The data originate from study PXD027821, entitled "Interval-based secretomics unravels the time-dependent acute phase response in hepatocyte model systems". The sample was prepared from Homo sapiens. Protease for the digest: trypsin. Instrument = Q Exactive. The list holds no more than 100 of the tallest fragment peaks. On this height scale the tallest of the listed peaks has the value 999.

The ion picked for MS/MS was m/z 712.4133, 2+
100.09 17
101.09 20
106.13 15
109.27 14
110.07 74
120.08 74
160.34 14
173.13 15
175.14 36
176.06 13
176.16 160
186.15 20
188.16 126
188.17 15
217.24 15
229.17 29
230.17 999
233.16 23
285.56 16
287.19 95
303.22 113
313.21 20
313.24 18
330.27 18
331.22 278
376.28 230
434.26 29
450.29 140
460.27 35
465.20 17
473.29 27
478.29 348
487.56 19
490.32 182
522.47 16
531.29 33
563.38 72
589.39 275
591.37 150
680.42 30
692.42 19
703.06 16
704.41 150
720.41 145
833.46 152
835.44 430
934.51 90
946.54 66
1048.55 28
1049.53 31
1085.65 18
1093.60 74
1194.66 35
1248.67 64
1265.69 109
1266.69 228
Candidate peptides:
- [TMT6plex]-TFIEDVNK[TMT6plex] - 99%
Modified residues: a TMT 6/10/11-plex tag on the N-terminus and a TMT 6/10/11-plex tag on K8; Calculated monoisotopic mass: 1422.8124 Da; Explained intensity: 74%; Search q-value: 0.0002; From protein: Apolipoprotein B-100 (APOB, P04114); Residues: 2411-2418; Taxon: Homo sapiens; Precursor neutral mass: 1422.812 Da; Residues the ladder does not order: none
What each peak is: 120.08 imm F, 230.17 cleaved tag, 303.22 a1, 331.22 b1, 376.28 y1, 450.29 a2, 460.27 b2-H2O, 473.29 y2-NH3, 478.29 b2, 490.32 y2, 563.38 a3, 589.39 y3, 591.37 b3, 692.42 a4, 704.41 y4, 720.41 b4, 833.46 y5, 835.44 b5, 934.51 b6, 946.54 y6, 1048.55 b7, 1093.60 y7